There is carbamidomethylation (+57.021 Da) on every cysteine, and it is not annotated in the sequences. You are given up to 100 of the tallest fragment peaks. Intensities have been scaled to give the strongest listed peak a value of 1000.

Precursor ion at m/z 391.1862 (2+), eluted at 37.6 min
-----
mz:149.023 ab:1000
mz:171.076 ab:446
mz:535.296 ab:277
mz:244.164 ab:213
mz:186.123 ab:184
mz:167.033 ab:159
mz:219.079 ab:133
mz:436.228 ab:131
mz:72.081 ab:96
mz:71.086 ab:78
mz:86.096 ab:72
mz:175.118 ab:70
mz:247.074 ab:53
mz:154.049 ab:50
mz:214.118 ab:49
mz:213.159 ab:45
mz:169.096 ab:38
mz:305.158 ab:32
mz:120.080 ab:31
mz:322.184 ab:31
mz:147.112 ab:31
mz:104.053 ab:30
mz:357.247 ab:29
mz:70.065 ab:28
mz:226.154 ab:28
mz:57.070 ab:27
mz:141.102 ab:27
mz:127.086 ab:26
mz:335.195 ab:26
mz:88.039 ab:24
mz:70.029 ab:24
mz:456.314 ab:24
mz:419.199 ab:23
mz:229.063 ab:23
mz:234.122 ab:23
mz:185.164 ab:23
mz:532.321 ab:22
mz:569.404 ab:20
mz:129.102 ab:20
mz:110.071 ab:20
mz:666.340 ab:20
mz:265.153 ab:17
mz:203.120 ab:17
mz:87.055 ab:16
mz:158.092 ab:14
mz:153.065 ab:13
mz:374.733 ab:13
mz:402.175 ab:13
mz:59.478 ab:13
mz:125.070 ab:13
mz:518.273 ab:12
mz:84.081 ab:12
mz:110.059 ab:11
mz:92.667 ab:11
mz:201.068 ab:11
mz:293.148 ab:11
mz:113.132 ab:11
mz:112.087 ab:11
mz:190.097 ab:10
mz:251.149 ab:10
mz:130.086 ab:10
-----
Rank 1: DMGPHPK, probability 90%
Calculated monoisotopic mass: 780.3589 Da
Bond coverage: 4 of 6
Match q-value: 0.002
From protein: LON peptidase N-terminal domain and RING finger protein 3 (LONRF3, Q496Y0)
Precursor neutral mass: 780.358 Da
Cleavage: one end was not made by the enzyme
Assigned peaks:
ion	m/z
Imm-P	70.065
Imm-K-NH3	84.081
a1	88.039
Imm-M	104.053
Imm-H	110.071
y1-H2O	129.102
y1-NH3	130.086
y1	147.112
a2	219.079
y2-H2O	226.154
b2-H2O	229.063
y2	244.164
b2	247.074
y5-NH3	518.273
y5	535.296
y6	666.340

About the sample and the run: Species of origin: Homo sapiens. Conditions of this sample: material: saliva. Digestion enzyme: trypsin. Acquisition details: instrument Q Exactive, fragmentation HCD.